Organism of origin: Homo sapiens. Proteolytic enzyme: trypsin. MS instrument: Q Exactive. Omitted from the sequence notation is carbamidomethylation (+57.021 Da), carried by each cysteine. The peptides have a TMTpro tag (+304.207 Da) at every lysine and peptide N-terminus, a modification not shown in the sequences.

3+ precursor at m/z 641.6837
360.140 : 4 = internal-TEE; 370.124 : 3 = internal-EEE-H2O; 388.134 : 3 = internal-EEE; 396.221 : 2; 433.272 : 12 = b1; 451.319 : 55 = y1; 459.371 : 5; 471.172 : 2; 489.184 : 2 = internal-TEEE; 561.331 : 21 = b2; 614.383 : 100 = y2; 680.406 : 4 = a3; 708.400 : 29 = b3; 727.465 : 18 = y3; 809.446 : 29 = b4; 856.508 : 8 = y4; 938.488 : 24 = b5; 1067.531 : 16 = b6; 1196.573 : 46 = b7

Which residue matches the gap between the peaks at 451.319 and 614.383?
The residue matching the gap of 163.064 is tyrosine (Y), residue mass 163.063.

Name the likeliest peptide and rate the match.
1. QQFTEEEIYK (confidence 0.99)